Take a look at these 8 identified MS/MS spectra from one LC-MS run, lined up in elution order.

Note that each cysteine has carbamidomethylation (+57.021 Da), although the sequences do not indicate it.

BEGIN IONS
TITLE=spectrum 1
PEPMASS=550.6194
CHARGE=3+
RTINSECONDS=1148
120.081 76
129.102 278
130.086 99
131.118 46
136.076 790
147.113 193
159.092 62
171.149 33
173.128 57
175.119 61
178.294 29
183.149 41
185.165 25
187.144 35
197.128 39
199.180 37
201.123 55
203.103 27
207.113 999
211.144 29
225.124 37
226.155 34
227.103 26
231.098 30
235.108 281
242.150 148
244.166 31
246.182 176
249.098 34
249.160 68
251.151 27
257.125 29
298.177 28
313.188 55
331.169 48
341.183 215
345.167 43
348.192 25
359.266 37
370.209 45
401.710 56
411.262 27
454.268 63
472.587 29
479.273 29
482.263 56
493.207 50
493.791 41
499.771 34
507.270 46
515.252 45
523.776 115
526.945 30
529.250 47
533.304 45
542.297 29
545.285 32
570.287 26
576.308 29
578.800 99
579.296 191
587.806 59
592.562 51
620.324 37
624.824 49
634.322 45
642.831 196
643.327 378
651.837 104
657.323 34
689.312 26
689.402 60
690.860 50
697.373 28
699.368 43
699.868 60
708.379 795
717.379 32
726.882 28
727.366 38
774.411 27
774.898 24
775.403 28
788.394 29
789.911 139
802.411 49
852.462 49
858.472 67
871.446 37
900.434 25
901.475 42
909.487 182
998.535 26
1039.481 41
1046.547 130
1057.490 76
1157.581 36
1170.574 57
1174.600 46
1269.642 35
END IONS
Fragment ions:
147.113 → y1 +K
246.182 → y2 +V
359.266 → y3 +I
689.402 → y6 +GSW
852.462 → y7 +Y
909.487 → y8 +G
1046.547 → y9 +H
523.776 → y9 2+
1174.600 → y10 +Q
587.806 → y10 2+
651.837 → y11 2+ +Q
708.379 → y12 2+ +L
472.587 → y12 3+
789.911 → y13 2+ +Y
526.945 → y13 3+
235.108 → b2 +AY
348.192 → b3 +L
129.102 → y1-H2O
130.086 → y1-NH3
1157.581 → y10-NH3
578.800 → y10-H2O 2+
579.296 → y10-NH3 2+
642.831 → y11-H2O 2+
643.327 → y11-NH3 2+
699.368 → y12-H2O 2+
699.868 → y12-NH3 2+
207.113 → a2
242.150 → int(LQ)
257.125 → int(QQ)
370.209 → int(LQQ)
507.270 → int(LQQH)
136.076 → Y immonium
159.092 → W immonium
Peptide call: AYLQQHGYGSWIVK
How sure: confident, 99%
Could also be: none
Monoisotopic mass: 1648.8362 Da | Bonds covered: 11 of 13 | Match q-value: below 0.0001

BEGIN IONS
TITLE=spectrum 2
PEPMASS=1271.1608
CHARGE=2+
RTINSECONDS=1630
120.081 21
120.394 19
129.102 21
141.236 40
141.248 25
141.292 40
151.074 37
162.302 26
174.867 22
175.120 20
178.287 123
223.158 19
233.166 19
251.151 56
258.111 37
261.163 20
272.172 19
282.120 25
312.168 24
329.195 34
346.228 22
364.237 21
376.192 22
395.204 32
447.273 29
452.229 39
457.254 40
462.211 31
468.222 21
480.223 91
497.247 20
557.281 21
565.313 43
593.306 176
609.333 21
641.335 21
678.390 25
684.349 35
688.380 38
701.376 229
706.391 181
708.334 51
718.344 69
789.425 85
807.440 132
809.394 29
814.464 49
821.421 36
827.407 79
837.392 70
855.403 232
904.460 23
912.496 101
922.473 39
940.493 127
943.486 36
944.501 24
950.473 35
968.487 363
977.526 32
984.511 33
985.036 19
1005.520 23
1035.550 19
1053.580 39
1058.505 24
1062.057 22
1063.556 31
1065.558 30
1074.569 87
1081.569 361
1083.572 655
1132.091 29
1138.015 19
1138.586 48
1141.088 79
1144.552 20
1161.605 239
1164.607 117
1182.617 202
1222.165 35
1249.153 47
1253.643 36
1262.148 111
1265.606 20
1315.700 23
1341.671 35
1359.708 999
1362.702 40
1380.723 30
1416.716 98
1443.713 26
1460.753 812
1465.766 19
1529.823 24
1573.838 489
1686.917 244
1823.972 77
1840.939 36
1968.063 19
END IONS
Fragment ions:
175.120 → y1 +R
272.172 → y2 +P
329.195 → y3 +G
457.254 → y5 +GA
701.376 → y7 +PF
814.464 → y8 +L
977.526 → y9 +Y
1161.605 → y11 +PS
1359.708 → y13 +PT
1460.753 → y14 +T
1573.838 → y15 +I
1686.917 → y16 +L
1823.972 → y17 +H
912.496 → y17 2+
1968.063 → y19 +GS
984.511 → y19 2+
1083.572 → y21 2+ +PT
1141.088 → y22 2+ +D
261.163 → b2 +FL
376.192 → b3 +D
718.344 → b7
855.403 → b8 +H
968.487 → b9 +L
1081.569 → b10 +I
1182.617 → b11 +T
1380.723 → b13 +PT
1840.939 → b17
312.168 → y3-NH3
684.349 → y7-NH3
1443.713 → y14-NH3
1074.569 → y21-H2O 2+
1132.091 → y22-H2O 2+
837.392 → b8-H2O
950.473 → b9-H2O
1063.556 → b10-H2O
1164.607 → b11-H2O
1362.702 → b13-H2O
233.166 → a2
827.407 → a8
940.493 → a9
1053.580 → a10
1262.148 → prec-H2O 2+
223.158 → int(HL-CO)
251.151 → int(HL)
282.120 → int(GSH)
364.237 → int(HLI)
395.204 → int(GSHL)
480.223 → int(PTGSH)
593.306 → int(PTGSHL)
120.081 → F immonium
Peptide call: FLDPTGSHLITPTPSYLPFGAGPR
How sure: confident, 99%
Could also be: none
Monoisotopic mass: 2540.3064 Da | Bonds covered: 16 of 23 | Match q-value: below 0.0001

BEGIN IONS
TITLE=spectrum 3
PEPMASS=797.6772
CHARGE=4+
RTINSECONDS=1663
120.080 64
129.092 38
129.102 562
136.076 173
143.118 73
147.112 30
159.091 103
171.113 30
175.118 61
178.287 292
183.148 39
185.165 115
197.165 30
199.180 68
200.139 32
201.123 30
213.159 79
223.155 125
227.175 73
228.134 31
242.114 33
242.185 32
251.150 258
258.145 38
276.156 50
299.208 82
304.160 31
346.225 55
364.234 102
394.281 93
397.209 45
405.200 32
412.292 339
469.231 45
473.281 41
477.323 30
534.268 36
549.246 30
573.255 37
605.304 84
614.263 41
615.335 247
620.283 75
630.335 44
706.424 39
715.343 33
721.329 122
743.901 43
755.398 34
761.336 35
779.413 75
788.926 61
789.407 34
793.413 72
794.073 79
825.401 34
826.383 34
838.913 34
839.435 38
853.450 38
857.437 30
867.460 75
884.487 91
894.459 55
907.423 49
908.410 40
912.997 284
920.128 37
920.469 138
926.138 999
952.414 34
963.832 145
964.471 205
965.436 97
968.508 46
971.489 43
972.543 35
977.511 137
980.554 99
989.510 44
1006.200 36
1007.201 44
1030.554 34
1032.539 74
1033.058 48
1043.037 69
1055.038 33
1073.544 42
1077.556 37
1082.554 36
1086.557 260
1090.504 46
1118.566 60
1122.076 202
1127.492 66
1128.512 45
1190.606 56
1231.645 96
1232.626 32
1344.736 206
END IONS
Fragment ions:
175.118 → y1 +R
630.335 → y11 2+
743.901 → y13 2+ +NL
779.413 → y14 2+ +A
884.487 → y16 2+ +PI
912.997 → y17 2+ +G
977.511 → y18 2+ +E
1043.037 → y19 2+ +M
1086.557 → y20 2+ +S
1122.076 → y21 2+ +A
1190.606 → y22 2+ +H
794.073 → y22 3+
926.138 → y26 3+
963.832 → y27 3+ +I
171.113 → b2 +GL
299.208 → b3 +K
412.292 → b4 +I
473.281 → b9 2+
971.489 → y8-NH3
968.508 → y18-H2O 2+
1077.556 → y20-H2O 2+
394.281 → b4-H2O
143.118 → a2
793.413 → prec-NH3 4+
397.209 → int(PGLE)
534.268 → int(PGLEH)
605.304 → int(PGLEHA)
Peptide call: GLKIPGLEHASMEGPIANLSALGTEELRQR
How sure: probable, 90%
Could also be: none
Monoisotopic mass: 3186.6819 Da | Bonds covered: 14 of 29 | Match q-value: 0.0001

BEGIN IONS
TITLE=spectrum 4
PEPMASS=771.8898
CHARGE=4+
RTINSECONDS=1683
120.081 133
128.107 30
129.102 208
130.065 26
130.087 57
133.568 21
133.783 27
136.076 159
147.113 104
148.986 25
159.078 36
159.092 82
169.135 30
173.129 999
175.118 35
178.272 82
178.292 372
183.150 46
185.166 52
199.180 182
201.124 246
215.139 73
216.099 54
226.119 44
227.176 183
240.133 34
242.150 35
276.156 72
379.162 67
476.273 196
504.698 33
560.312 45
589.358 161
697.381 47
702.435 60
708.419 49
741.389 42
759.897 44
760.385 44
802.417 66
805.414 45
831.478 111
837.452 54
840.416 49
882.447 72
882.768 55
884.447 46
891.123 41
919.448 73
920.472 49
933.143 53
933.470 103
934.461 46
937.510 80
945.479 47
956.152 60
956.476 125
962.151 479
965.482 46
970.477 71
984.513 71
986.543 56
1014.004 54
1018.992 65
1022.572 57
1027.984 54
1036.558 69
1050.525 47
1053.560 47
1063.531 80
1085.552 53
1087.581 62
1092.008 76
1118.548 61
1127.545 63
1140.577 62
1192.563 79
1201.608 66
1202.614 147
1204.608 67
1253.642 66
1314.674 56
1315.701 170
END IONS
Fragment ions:
147.113 → y1 +K
276.156 → y2 +E
476.273 → y4 +SL
589.358 → y5 +I
702.435 → y6 +I
831.478 → y7 +E
1018.992 → y17 2+
760.385 → y19 3+ +NK
1253.642 → y21 2+ +VQ
933.143 → y24 3+ +GAY
962.151 → y25 3+ +S
201.124 → b2 +SI
805.414 → b14 2+
1127.545 → b20 2+
129.102 → y1-H2O
130.087 → y1-NH3
945.479 → y16-H2O 2+
1118.548 → b20-H2O 2+
173.129 → a2
199.180 → int(II-CO)
216.099 → int(SGA)
227.176 → int(II)
379.162 → int(SGAY)
120.081 → F immonium
136.076 → Y immonium
933.470 → y24 3+ M+1
Peptide call: SISGAYVQNKEFRETVEEGEEIISLEK
How sure: probable, 90%
Could also be: none
Monoisotopic mass: 3083.5299 Da | Bonds covered: 12 of 26 | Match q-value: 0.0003

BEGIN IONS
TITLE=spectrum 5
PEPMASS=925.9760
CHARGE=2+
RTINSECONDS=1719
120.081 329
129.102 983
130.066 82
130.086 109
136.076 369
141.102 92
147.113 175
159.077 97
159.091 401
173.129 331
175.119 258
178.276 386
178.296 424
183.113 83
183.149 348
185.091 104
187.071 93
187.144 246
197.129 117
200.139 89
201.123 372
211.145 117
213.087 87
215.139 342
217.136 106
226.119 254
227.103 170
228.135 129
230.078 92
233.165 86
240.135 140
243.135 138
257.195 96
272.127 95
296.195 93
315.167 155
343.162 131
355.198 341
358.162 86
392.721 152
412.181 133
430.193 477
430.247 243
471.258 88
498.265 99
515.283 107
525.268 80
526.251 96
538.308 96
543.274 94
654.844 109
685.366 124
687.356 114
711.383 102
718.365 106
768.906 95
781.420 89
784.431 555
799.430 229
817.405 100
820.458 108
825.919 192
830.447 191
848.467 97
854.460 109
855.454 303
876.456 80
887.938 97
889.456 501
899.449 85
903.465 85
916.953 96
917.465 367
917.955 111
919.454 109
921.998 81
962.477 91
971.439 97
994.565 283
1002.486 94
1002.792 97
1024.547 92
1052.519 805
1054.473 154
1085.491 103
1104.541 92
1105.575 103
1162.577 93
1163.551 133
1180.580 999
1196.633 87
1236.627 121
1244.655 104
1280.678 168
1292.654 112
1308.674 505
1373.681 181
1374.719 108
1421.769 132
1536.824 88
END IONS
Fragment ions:
175.119 → y1 +R
685.366 → y5
889.456 → y7 +GF
1052.519 → y8 +Y
1180.580 → y9 +Q
1308.674 → y10 +K
654.844 → y10 2+
1421.769 → y11 +L
711.383 → y11 2+
825.919 → y13 2+ +ND
201.123 → b2 +SL
315.167 → b3 +N
430.193 → b4 +D
543.274 → b5 +L
799.430 → b7 +KQ
1162.577 → y9-H2O
1163.551 → y9-NH3
817.405 → y13-NH3 2+
183.113 → b2-H2O
412.181 → b4-H2O
525.268 → b5-H2O
526.251 → b5-NH3
781.420 → b7-H2O
1002.486 → b9-NH3
173.129 → a2
515.283 → a5
917.465 → prec-NH3 2+
200.139 → int(LN-CO)
228.135 → int(LN)
230.078 → int(ND)
343.162 → int(LND)
471.258 → int(NDLK)
120.081 → F immonium
136.076 → Y immonium
Peptide call: SLNDLKQYGFFSYLR
How sure: confident, 99%
Could also be: none
Monoisotopic mass: 1849.9363 Da | Bonds covered: 9 of 14 | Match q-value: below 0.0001

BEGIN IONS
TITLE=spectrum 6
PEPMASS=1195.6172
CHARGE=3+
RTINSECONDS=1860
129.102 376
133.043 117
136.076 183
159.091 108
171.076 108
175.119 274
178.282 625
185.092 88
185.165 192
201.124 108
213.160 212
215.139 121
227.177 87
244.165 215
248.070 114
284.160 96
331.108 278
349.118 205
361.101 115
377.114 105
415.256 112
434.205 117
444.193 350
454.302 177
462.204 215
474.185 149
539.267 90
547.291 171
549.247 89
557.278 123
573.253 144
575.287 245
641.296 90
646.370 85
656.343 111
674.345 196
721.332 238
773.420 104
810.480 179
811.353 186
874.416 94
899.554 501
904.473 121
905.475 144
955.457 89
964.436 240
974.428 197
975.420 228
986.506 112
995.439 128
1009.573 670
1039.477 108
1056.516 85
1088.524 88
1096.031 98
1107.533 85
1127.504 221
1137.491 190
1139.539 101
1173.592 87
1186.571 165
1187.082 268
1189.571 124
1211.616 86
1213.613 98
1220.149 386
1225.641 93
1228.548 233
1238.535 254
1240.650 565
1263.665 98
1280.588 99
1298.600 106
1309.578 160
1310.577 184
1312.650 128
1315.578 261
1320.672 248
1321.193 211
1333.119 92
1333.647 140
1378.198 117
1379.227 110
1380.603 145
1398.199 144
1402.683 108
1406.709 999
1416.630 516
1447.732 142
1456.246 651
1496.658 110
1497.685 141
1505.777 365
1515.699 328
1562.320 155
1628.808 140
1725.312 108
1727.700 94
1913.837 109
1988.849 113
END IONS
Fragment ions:
899.554 → y8
1220.149 → y22 2+
1263.665 → y23 2+ +S
1378.198 → y25 2+ +DN
1406.709 → y26 2+ +G
1456.246 → y27 2+ +V
1505.777 → y28 2+ +V
1562.320 → y29 2+ +L
248.070 → b2 +CS
349.118 → b3 +T
462.204 → b4 +L
575.287 → b5 +L
773.420 → b7 +VV
129.102 → y1-H2O
1398.199 → y26-NH3 2+
1447.732 → y27-NH3 2+
331.108 → b3-H2O
444.193 → b4-H2O
557.278 → b5-H2O
656.343 → b6-H2O
133.043 → a1
434.205 → a4
547.291 → a5
415.256 → int(STLL)
Peptide call: CSTLLVVGDNSPAVEAVVECNSRLDPINTTLLK
How sure: probable, 90%
Could also be: none
Monoisotopic mass: 3583.8226 Da | Bonds covered: 10 of 32 | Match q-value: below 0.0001

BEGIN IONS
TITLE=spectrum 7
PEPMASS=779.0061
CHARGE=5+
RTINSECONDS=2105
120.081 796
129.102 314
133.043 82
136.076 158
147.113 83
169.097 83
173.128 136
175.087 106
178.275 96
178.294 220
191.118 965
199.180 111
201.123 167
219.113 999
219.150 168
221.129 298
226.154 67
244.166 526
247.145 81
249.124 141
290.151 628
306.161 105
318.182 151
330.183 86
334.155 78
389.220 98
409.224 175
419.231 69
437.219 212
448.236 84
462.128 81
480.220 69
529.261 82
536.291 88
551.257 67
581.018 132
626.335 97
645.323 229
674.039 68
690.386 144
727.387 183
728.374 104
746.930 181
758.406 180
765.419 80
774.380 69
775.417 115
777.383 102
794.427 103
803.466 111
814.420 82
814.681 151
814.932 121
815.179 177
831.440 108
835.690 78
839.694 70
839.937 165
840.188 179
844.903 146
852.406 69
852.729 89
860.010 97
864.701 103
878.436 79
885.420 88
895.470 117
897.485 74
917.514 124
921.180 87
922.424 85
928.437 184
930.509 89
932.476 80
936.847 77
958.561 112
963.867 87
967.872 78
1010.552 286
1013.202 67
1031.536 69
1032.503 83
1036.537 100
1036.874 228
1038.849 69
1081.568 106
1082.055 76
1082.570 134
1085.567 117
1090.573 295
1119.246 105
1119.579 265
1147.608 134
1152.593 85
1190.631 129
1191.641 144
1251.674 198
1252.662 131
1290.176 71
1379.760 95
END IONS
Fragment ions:
147.113 → y1 +K
244.166 → y2 +P
645.323 → y6
758.406 → y7 +I
895.470 → y8 +H
448.236 → y8 2+
1081.568 → y10 +SV
1251.674 → y12 +GI
626.335 → y12 2+
1379.760 → y13 +K
690.386 → y13 2+
746.930 → y14 2+ +I
803.466 → y15 2+ +I
860.010 → y16 2+ +L
917.514 → y17 2+ +D
1010.552 → y19 2+ +GE
674.039 → y19 3+
1090.573 → y20 2+ +C
727.387 → y20 3+
1190.631 → y22 2+ +SL
1290.176 → y24 2+ +AQ
1036.537 → y29 3+
1085.567 → y30 3+ +F
1119.246 → y31 3+ +T
219.113 → b2 +AF
290.151 → b3 +A
437.219 → b4 +F
536.291 → b5 +V
129.102 → y1-H2O
226.154 → y2-H2O
878.436 → y8-NH3
1082.055 → y20-NH3 2+
191.118 → a2
409.224 → a4
775.417 → prec-H2O 5+
173.128 → int(VT-CO)
201.123 → int(VT)
219.150 → int(FV-CO)
221.129 → int(TF-CO)
247.145 → int(FV)
249.124 → int(TF)
318.182 → int(AFV)
419.231 → int(AFVT)
462.128 → int(CGED)
120.081 → F immonium
133.043 → C(cam) immonium
1036.874 → y29 3+ M+1
1082.570 → y10 M+1
1119.579 → y31 3+ M+1
Peptide call: AFAFVTFADDKVAQSLCGEDLIIKGISVHISNAEPK
How sure: confident, 99%
Could also be: none
Monoisotopic mass: 3889.9924 Da | Bonds covered: 22 of 35 | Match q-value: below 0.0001

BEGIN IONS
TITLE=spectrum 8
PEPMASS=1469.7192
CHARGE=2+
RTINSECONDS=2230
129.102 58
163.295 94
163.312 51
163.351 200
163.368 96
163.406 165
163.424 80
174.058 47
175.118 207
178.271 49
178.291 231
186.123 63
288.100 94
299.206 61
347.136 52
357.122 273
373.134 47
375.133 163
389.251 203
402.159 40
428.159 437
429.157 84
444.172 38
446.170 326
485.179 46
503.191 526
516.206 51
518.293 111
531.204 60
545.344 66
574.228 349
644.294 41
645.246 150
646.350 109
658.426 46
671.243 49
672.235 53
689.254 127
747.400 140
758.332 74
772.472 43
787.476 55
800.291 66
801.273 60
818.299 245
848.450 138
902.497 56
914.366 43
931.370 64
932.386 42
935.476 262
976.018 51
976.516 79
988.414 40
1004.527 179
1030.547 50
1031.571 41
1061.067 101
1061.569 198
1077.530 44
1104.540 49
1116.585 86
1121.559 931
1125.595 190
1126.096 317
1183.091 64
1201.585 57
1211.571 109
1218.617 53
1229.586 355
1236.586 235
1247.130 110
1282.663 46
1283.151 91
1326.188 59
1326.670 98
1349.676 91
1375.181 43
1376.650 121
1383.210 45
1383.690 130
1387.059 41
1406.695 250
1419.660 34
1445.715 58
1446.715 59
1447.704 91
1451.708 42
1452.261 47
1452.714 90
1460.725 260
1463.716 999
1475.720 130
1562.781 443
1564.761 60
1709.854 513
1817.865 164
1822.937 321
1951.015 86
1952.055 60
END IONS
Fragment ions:
175.118 → y1 +R
389.251 → y3 +TL
518.293 → y4 +E
646.350 → y5 +Q
747.400 → y6 +T
848.450 → y7 +T
935.476 → y8 +S
1121.559 → y9 +W
1236.586 → y10 +D
1349.676 → y11 +L
1406.695 → y12 +G
1463.716 → y13 +G
1562.781 → y14 +V
1709.854 → y15 +F
1822.937 → y16 +L
1951.015 → y17 +K
976.018 → y17 2+
1004.527 → y18 2+ +G
1061.067 → y19 2+ +I
1125.595 → y20 2+ +E
1183.091 → y21 2+ +D
1218.617 → y22 2+ +A
1247.130 → y23 2+ +G
1282.663 → y24 2+ +A
1326.188 → y25 2+ +S
1383.210 → y26 2+ +N
174.058 → b1 +(ac)-M
288.100 → b2 +N
375.133 → b3 +S
446.170 → b4 +A
503.191 → b5 +G
574.228 → b6 +A
689.254 → b7 +D
818.299 → b8 +E
931.370 → b9 +I
988.414 → b10 +G
1229.586 → b12 +KL
1376.650 → b13 +F
1475.720 → b14 +V
1817.865 → b18
1104.540 → y9-NH3
1445.715 → y13-H2O
1116.585 → y20-H2O 2+
357.122 → b3-H2O
428.159 → b4-H2O
485.179 → b5-H2O
671.243 → b7-H2O
672.235 → b7-NH3
800.291 → b8-H2O
801.273 → b8-NH3
914.366 → b9-NH3
1211.571 → b12-H2O
347.136 → a3
1201.585 → a12
1460.725 → prec-H2O 2+
186.123 → int(GK)
299.206 → int(IGK)
373.134 → int(GADE)
976.516 → y17 2+ M+1
1061.569 → y19 2+ M+1
1126.096 → y20 2+ M+1
1446.715 → y13-H2O M+1
Peptide call: (ac)-MNSAGADEIGKLFVGGLDWSTTQETLR
How sure: confident, 99%
Could also be: none
Monoisotopic mass: 2937.4178 Da | Bonds covered: 25 of 26 | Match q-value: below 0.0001

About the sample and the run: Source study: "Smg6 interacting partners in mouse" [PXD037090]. Sample: Mus musculus. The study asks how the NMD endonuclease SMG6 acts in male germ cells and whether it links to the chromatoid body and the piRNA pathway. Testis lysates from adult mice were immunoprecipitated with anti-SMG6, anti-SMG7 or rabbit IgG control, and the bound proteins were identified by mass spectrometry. Sample conditions: material: chromatoid body from testis; genotype: control (Smg6 floxed, Ngn3-Cre negative); extract: DDX4 immunoprecipitation (chromatoid body isolation). The peptides result from digestion with trypsin. The instrument in this experiment was LTQ Orbitrap Elite; ions were fragmented by HCD.